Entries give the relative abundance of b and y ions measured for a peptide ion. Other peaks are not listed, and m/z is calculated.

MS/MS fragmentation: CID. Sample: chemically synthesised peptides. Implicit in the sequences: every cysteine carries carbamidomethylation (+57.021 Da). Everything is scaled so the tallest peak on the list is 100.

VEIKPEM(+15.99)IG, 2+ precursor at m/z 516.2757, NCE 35
189.123	3	y2
229.118	10	b2
336.159	3	y3
342.202	6	b3
402.220	2	y7^2+
422.218	14	b7^2+
465.201	22	y4
466.742	5	y8^2+
470.297	13	b4
478.760	100	b8^2+
562.254	6	y5
690.349	7	y6
696.393	2	b6
803.433	23	y7
843.428	16	b7
932.476	2	y8

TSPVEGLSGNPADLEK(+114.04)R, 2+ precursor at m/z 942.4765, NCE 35
385.208	1	b4
417.257	16	y2
514.251	3	b5
546.299	10	y3
571.272	1	b6
659.383	34	y4
684.356	5	b7
685.855	3	y12^2+
750.376	7	y13^2+
771.388	3	b8
774.410	10	y5
799.910	1	y14^2+
828.410	4	b9
845.448	3	y6
848.437	100	y15^2+
891.953	2	y16^2+
1039.505	1	b11
1056.543	11	y8
1110.543	3	b12
1113.565	30	y9
1200.597	41	y10
1225.570	8	b13
1313.681	5	y11
1338.654	3	b14
1370.702	19	y12
1467.696	4	b15
1499.745	8	y13
1709.834	4	b16

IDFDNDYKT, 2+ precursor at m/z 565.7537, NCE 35
229.118	37	b2
248.160	13	y2
376.187	7	b3
411.224	26	y3
451.698	16	y7^2+
491.214	10	b4
506.225	13	b8^2+
509.212	1	y8^2+
526.251	8	y4
605.257	4	b5
640.294	14	y5
720.284	23	b6
755.321	21	y6
883.347	82	b7
902.389	100	y7
1011.442	20	b8
1017.416	19	y8

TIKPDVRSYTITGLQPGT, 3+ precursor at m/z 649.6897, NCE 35
274.140	18	y3
402.198	1	y4
555.314	4	b5
572.304	1	y6
637.859	8	b11^2+
688.383	8	b12^2+
716.893	1	b13^2+
773.435	12	b14^2+
837.465	100	b15^2+
914.502	1	b17^2+

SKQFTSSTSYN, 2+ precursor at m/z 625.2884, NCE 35
216.134	10	b2
296.124	26	y2
296.658	4	b5^2+
340.174	3	b6^2+
344.193	9	b3
383.156	15	y3
383.690	3	b7^2+
434.214	1	b8^2+
477.730	6	b9^2+
484.204	23	y4
491.261	61	b4
559.262	27	b10^2+
571.236	48	y5
581.772	17	y10^2+
592.309	97	b5
658.268	76	y6
679.341	45	b6
759.316	67	y7
766.373	38	b7
867.421	43	b8
906.384	24	y8
954.453	45	b9
1034.443	35	y9
1117.516	100	b10

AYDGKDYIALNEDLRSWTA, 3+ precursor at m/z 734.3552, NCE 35
350.135	1	b3
464.214	2	y4
499.235	1	b9^2+
546.259	2	y9^2+
555.777	3	b10^2+
602.801	2	y10^2+
612.798	2	b11^2+
620.315	6	y5
638.320	3	y11^2+
650.278	5	b6
677.320	7	b12^2+
694.862	2	y12^2+
791.375	3	b14^2+
848.426	5	y7
869.426	34	b15^2+
912.942	16	b16^2+
926.425	4	b8
977.469	3	y8
983.979	11	y17^2+
997.463	15	b9
1005.981	100	b17^2+
1056.505	6	b18^2+
1091.512	3	y9
1110.547	3	b10